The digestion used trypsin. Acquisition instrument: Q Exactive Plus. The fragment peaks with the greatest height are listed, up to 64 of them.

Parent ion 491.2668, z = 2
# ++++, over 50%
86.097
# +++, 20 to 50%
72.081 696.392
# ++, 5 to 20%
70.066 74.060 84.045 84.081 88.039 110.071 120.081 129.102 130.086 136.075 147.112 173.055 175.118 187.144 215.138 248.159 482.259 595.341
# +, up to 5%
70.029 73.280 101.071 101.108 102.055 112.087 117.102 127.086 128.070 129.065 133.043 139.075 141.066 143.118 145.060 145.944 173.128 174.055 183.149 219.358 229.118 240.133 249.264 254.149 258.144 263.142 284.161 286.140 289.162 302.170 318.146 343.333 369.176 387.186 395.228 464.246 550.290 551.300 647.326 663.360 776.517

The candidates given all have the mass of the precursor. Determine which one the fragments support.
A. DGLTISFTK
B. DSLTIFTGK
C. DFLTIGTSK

A - DGLTISFTK. Tally of matched b and y ions: 9 for A, 1 for B and 1 for C.

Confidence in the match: very strong
Peaks accounted for: imm L/I 86.097 | y6+ 696.392 | y4+ 482.259 | imm F 120.081 | imm K-NH3 84.081 | y1-H2O+ 129.102 | y2+ 248.159 | y1+ 147.112 | y1-NH3+ 130.086 | y5+ 595.341 | imm T 74.060 | b2+ 173.055 | int LT-CO 187.144 | int LT 215.138 | a1+ 88.039 | a3+ 258.144 | b4-H2O+ 369.176 | a2+ 145.060 | y3+ 395.228 | b3+ 286.140 | y4-H2O+ 464.246 | b4+ 387.186 | imm K 101.108 | int TIS-H2O 284.161 | int TIS 302.170